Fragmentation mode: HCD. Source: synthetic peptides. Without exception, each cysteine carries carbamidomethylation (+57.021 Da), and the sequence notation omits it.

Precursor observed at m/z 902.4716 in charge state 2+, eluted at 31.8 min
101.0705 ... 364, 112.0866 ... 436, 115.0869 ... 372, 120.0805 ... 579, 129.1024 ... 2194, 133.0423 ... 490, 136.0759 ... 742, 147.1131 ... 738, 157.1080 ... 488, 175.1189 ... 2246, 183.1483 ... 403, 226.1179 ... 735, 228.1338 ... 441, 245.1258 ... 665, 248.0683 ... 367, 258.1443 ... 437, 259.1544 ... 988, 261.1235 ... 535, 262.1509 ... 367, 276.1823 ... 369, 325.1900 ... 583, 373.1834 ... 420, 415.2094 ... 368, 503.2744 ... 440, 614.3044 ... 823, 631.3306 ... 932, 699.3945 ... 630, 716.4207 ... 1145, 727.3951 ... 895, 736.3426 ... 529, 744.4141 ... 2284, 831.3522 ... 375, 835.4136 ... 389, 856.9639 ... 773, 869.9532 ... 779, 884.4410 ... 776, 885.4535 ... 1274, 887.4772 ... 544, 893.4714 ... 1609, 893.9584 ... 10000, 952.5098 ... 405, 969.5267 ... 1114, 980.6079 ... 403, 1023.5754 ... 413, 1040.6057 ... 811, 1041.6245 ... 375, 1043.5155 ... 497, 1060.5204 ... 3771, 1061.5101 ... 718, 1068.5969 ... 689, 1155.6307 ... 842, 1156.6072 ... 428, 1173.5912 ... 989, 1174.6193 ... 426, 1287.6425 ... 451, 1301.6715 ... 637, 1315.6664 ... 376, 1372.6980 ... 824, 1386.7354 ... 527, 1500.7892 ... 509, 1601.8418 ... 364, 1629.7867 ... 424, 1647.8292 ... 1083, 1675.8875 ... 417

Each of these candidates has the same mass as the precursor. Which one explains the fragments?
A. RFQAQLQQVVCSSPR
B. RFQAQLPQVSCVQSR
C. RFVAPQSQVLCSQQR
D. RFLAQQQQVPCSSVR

B (RFQAQLPQVSCVQSR).

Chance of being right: 99%
Matched peaks:
175.1189 y1
262.1509 y2
736.3426 y6
835.4136 y7
1060.5204 y9
1173.5912 y10
1301.6715 y11
1372.6980 y12
1647.8292 y14
503.2744 b4
631.3306 b5
744.4141 b6
969.5267 b8
1068.5969 b9
1155.6307 b10
1315.6664 b11
157.1080 y1-H2O
245.1258 y2-NH3
373.1834 y3-NH3
415.2094 b3-NH3
614.3044 b5-NH3
727.3951 b6-NH3
952.5098 b8-NH3
276.1823 a2
716.4207 a6
1040.6057 a9
893.4714 p-H2O²⁺
893.9584 p-NH3²⁺
226.1179 internal PQ
228.1338 internal QV
248.0683 internal SC
325.1900 internal PQV
101.0705 immonium Q
112.0866 immonium R-NH3
120.0805 immonium F
133.0423 immonium C(cam)